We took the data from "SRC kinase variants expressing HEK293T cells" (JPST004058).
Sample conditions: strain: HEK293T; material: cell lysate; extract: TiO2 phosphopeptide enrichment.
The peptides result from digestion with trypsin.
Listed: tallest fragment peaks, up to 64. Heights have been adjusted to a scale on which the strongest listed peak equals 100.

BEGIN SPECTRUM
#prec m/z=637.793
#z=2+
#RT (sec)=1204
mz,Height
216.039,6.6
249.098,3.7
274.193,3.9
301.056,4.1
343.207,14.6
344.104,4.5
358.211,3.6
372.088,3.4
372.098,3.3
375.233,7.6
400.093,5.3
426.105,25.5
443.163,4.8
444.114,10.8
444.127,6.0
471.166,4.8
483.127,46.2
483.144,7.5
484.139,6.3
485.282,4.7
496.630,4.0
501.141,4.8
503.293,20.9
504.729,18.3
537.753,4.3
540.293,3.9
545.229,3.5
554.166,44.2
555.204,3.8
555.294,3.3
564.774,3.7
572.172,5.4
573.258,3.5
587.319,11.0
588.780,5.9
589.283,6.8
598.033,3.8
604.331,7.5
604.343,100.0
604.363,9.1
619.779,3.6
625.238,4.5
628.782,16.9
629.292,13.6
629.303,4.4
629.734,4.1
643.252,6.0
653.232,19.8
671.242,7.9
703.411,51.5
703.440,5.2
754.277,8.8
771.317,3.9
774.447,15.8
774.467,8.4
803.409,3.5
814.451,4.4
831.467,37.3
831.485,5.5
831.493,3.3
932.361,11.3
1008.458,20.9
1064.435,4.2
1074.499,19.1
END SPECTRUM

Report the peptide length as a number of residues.
Length: 11 residues.

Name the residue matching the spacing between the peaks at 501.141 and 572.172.
Taking the difference yields 71.031, in agreement with alanine (A), residue mass 71.037.

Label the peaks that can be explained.
* 301.056 = internal Y(+79.97)G
* 343.207 = y6-H2O 2+
* 358.211 = y3-NH3
* 372.098 = internal AY(+79.97)G
* 375.233 = y3
* 426.105 = b3-H2O
* 444.114 = b3
* 471.166 = internal Y(+79.97)GAV
* 483.127 = b4-H2O
* 485.282 = y4-H2O
* 501.141 = b4
* 503.293 = y4
* 537.753 = y9 2+
* 554.166 = b5-H2O
* 572.172 = b5
* 587.319 = y5-NH3
* 604.343 = y5
* 628.782 = p-H2O 2+
* 643.252 = a6
* 653.232 = b6-H2O
* 671.242 = b6
* 703.411 = y6
* 754.277 = b7-H2O
* 774.447 = y7
* 814.451 = y8-NH3
* 831.467 = y8
* 1074.499 = y9

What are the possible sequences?
EAY(+79.97)GAVTQTVR 0.99

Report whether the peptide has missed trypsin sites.
It has none.

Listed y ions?
y3, y4, y5, y6, y7, y8 and y9.

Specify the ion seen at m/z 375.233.
Ion y3 is the peak at m/z 375.233: the last 3 residues (TVR), charge 1+.